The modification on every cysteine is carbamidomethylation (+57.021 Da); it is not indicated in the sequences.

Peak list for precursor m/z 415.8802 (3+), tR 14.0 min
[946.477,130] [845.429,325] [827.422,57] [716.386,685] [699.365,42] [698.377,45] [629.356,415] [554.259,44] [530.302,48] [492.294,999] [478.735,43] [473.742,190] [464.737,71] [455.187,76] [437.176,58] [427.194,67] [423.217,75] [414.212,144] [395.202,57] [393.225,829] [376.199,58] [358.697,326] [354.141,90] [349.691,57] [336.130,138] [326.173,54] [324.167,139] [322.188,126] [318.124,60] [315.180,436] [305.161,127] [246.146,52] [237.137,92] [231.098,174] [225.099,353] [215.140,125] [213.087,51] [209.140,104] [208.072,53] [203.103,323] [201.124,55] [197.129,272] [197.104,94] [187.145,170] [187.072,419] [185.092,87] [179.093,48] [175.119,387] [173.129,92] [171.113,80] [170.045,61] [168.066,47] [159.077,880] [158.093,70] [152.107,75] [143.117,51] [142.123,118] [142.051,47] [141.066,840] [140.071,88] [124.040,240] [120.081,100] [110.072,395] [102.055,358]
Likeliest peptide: GELTESHVAFR [0.99]
PTMs: none
Molecular formula: C54H84N16O18
Calculated monoisotopic mass: 1244.6149 Da
Precursor mass error: +3.1 ppm
Explained intensity: 82%
Bonds covered: 9 of 10
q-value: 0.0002
Neutral mass: 1244.619 Da
Fragment assignments: 102.06 is imm(E) | 110.07 is imm(H) | 120.08 is imm(F) | 143.12 is int(VA-28) | 158.09 is y1-17 | 159.08 is a2 | 171.11 is int(VA) | 175.12 is y1 | 187.07 is b2 | 187.15 is int(LT-28) | 197.10 is int(SH-28) | 197.13 is int(LT-18) | 203.10 is int(TE-28) | 209.14 is int(HV-28) | 213.09 is int(TE-18) | 215.14 is int(LT) | 225.10 is int(SH) | 231.10 is int(TE) | 237.14 is int(HV) | 305.16 is y2-17 | 315.18 is y5^2+ | 322.19 is y2 | 324.17 is int(SHV) | 336.13 is int(ESH-18) | 349.69 is y6-18^2+ | 354.14 is int(ESH) | 358.70 is y6^2+ | 376.20 is y3-17 | 393.23 is y3 | 395.20 is int(SHVA) | 414.21 is y7-18^2+ | 423.22 is y7^2+ | 455.19 is int(TESH) | 464.74 is y8-18^2+ | 473.74 is y8^2+ | 492.29 is y4 | 629.36 is y5 | 698.38 is y6-18 | 699.37 is y6-17 | 716.39 is y6 | 827.42 is y7-18 | 845.43 is y7 | 946.48 is y8

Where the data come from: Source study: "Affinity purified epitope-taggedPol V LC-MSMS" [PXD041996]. Sample source (organism): Arabidopsis thaliana. Protein digestion was performed with trypsin. Which instrument and fragmentation? Q Exactive and HCD.